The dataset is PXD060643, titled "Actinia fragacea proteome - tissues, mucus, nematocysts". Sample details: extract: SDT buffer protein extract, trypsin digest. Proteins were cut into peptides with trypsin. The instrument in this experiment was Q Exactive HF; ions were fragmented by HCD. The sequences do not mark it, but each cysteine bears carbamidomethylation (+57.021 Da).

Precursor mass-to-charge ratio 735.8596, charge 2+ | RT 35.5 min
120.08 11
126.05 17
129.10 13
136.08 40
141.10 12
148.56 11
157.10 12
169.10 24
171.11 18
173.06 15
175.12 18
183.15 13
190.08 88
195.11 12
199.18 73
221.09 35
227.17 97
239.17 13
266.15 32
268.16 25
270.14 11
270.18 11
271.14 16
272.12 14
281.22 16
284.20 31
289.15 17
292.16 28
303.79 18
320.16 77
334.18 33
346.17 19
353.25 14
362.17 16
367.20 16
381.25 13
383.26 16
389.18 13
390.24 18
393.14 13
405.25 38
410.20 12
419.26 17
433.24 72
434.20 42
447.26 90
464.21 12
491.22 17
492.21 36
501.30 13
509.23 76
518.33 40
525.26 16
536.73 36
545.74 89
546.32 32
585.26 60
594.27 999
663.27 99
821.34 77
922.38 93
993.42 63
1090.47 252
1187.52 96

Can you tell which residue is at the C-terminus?
Arginine (R).

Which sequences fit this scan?
  LGLPPATSAPCCAR (99%)

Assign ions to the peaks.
[(141.10, "PA-CO internal"), (169.10, "PA internal"), (171.11, "b2"), (175.12, "y1"), (195.11, "PP internal"), (266.15, "PPA internal"), (268.16, "GLP internal"), (270.14, "PAT internal"), (284.20, "b3"), (353.25, "a4"), (367.20, "PPAT internal"), (381.25, "b4"), (525.26, "PPATSA internal"), (536.73, "y10-H2O++"), (545.74, "y10++"), (585.26, "y11-H2O++"), (594.27, "y11++"), (663.27, "y5"), (821.34, "y7"), (922.38, "y8"), (993.42, "y9"), (1090.47, "y10"), (1187.52, "y11")]

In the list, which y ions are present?
y1, y5, y7, y8, y9, y10 and y11.